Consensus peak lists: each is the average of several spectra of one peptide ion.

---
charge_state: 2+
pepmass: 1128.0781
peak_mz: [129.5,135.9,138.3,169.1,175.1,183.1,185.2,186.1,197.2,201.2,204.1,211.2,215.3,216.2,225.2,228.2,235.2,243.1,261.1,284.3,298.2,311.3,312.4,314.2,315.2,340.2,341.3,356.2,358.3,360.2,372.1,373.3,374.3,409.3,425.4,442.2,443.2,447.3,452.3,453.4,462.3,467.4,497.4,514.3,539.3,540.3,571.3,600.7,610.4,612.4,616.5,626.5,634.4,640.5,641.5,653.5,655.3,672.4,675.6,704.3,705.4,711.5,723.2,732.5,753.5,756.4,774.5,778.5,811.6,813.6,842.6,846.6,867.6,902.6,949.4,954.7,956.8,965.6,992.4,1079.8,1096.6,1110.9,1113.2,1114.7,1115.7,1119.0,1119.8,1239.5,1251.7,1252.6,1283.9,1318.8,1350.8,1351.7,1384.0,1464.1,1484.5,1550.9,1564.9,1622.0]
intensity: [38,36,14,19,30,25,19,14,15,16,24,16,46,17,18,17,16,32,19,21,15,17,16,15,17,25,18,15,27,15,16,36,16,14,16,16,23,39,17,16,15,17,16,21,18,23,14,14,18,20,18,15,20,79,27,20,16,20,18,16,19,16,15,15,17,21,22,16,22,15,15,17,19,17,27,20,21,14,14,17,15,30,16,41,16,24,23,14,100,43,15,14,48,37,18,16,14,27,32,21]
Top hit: ELDLYASLVHC[+57.0215]SNLPGLPTR
Match confidence: 0.99
Modified residues: carbamidomethylation on C11; Theoretical neutral mass: 2254.1416 Da; Backbone bonds with an ion: 14 of 19; Residues whose order the peaks leave open: E1-L2, L4-Y5, P15-L17, P18-T19
What each peak is: 175.1 [y1]; 373.3 [y3]; 640.5 [y6]; 753.5 [y7]; 867.6 [y8]; 954.7 [y9]; 1114.7 [y10]; 1251.7 [y11]; 626.5 [y11++]; 1350.8 [y12]; 732.5 [y13++]; 1550.9 [y14]; 1622.0 [y15]; 811.6 [y15++]; 243.1 [b2]; 358.3 [b3]; 634.4 [b5]; 705.4 [b6]; 1096.6 [y10-H2O]; 225.2 [b2-H2O]; 340.2 [b3-H2O]; 616.5 [b5-H2O]; 774.5 [b7-H2O]; 215.3 [a2]; 1119.0 [prec-H2O++]; 641.5 [y6 13C]; 1115.7 [y10 13C]; 1252.6 [y11 13C]; 1351.7 [y12 13C]

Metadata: This one is from Zea mays. Precursors were fragmented using HCD. Fragment tolerance: 0.5 m/z.